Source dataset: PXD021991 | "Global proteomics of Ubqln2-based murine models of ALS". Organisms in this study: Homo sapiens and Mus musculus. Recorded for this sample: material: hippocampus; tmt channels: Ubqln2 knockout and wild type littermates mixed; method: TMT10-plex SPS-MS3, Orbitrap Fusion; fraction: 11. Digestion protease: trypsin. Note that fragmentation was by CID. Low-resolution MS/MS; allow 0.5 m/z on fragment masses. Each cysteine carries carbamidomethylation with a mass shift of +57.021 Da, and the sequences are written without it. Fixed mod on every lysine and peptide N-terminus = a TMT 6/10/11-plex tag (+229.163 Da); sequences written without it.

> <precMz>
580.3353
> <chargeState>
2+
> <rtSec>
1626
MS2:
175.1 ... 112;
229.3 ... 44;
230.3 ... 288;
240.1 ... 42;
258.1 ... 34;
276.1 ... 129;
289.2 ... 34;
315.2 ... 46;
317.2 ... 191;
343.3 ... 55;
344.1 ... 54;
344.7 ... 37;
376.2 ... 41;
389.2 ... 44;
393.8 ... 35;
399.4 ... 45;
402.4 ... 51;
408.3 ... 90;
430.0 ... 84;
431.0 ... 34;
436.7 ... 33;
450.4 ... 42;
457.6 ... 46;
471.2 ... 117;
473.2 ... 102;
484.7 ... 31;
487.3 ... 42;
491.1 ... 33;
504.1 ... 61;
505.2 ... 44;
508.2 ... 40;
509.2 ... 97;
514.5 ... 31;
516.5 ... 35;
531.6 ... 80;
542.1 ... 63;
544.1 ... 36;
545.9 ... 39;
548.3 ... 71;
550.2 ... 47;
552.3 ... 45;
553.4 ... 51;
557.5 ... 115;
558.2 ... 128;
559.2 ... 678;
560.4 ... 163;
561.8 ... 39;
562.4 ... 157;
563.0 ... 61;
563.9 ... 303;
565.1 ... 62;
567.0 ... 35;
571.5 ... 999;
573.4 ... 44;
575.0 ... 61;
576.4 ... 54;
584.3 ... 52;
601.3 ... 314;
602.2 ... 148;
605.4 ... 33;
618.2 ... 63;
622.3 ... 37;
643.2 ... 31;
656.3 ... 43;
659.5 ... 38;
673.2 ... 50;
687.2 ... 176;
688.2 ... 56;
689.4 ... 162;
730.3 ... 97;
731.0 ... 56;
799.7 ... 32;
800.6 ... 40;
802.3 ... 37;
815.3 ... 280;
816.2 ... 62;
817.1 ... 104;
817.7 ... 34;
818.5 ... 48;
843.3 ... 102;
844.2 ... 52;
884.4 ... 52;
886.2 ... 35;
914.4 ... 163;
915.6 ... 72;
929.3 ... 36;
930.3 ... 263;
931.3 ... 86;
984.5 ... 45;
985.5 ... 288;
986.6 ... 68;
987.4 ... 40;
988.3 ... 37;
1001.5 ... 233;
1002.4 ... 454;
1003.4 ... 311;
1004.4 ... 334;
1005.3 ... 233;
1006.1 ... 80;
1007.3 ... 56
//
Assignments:
175.1 y1
473.2 y4
601.3 y5
730.3 y6
843.3 y7
317.2 b1
559.2 b3
687.2 b4
815.3 b5
914.4 b6
985.5 b7
289.2 a1
571.5 precursor-H2O²⁺
560.4 b3 isotope
602.2 y5 isotope
688.2 b4 isotope
816.2 b5 isotope
844.2 y7 isotope
915.6 b6 isotope
986.6 b7 isotope
Best match: SLEQQVAR (0.99)
PTMs: only the fixed ones
Explained intensity: 39%
Backbone bonds with an ion: 7 of 7
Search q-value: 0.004
Protein: PAX-interacting protein 1 (Paxip1, Q6NZQ4)